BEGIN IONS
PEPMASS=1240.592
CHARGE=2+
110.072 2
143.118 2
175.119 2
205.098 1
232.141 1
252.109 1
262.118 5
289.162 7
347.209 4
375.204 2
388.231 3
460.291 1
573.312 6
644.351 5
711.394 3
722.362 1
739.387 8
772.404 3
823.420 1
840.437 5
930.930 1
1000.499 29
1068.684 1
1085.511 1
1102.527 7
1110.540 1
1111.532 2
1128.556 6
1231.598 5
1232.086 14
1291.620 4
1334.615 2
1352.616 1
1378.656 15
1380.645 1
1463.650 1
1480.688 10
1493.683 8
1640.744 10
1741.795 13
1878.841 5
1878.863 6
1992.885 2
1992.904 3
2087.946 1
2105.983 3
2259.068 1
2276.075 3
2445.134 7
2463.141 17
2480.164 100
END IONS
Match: GFGILNHTFDSYQPMQAGQVGGR 99%
PTMs: none; Calculated monoisotopic mass: 2479.1703 Da; Share of listed intensity explained: 89%; Protein match: Large ribosomal subunit assembly factor BipA (bipA, O07631); Taxon: Bacillus subtilis; Neutral mass: 2479.169 Da; Residues the ladder does not order: G1-F2, P14-M15, G18-Q19
Fragment assignments:
- 110.07: imm H
- 175.12: y1
- 205.10: b2
- 232.14: y2
- 252.11: internal NH
- 262.12: b3
- 289.16: y3
- 347.21: a4
- 375.20: b4
- 388.23: y4
- 573.31: y6
- 644.35: y7
- 711.39: a7
- 722.36: b7-NH3
- 739.39: b7
- 772.40: y8
- 823.42: b8-NH3
- 840.44: b8
- 930.93: y17-H2O²⁺
- 1000.50: y10
- 1085.51: b10-NH3
- 1102.53: b10
- 1111.53: y11-NH3
- 1128.56: y11
- 1231.60: precursor-H2O²⁺
- 1232.09: precursor-NH3²⁺
- 1291.62: y12
- 1334.62: b12-H2O
- 1352.62: b12
- 1378.66: y13
- 1463.65: b13-NH3
- 1480.69: b13
- 1493.68: y14
- 1640.74: y15
- 1741.80: y16
- 1878.86: y17
- 1992.90: y18
- 2105.98: y19
- 2259.07: y21-NH3
- 2276.08: y21
- 2480.16: precursor

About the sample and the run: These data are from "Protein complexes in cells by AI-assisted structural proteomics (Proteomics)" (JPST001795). The analysed material came from Bacillus subtilis subsp. subtilis str. 168. Sample conditions: strain: 168. For digestion, trypsin was used. Which instrument? Q Exactive.